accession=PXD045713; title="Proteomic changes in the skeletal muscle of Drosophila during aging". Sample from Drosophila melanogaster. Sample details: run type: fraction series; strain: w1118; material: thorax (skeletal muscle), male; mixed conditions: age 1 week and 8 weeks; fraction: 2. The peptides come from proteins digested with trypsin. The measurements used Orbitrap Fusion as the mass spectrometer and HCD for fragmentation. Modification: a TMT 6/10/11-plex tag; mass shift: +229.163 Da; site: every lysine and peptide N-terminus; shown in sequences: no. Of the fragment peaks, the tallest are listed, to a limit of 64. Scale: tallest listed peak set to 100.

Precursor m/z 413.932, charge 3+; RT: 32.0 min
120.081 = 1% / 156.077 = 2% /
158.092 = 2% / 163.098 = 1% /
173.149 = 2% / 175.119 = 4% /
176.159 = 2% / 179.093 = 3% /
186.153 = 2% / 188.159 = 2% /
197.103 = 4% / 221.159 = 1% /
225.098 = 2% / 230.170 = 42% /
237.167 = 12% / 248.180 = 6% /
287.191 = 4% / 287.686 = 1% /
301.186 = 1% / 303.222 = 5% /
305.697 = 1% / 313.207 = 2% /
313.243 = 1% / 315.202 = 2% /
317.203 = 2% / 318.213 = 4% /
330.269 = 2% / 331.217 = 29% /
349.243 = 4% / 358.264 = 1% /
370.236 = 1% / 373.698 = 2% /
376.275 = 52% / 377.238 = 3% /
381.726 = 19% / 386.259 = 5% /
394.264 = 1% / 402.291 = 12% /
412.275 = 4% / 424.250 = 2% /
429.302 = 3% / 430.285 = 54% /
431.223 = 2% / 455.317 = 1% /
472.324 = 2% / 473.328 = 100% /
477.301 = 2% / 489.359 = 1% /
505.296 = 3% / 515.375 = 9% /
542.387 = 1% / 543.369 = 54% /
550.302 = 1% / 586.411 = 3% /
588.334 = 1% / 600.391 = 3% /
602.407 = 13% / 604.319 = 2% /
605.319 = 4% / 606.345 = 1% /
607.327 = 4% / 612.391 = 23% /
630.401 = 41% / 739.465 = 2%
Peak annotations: y1 (376.28) | y2 (473.33) | y2++ (237.17) | y3++ (305.70) | b1 (331.22) | b2 (430.29) | b3 (543.37) | b4 (630.40) | y1-H2O (358.26) | y2-H2O (455.32) | b2-H2O (412.28) | b4-H2O (612.39) | a1 (303.22) | a2 (402.29) | a3 (515.38) | a4 (602.41) | internal SH-CO (197.10) | internal SH (225.10) | whole tag (230.17)
Candidate: TVLSHPK, probability 99%
PTMs: only the fixed ones | Explained intensity: 79% | Backbone bonds with an ion: 6 of 6 | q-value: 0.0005 | Observed mass: 1238.774 Da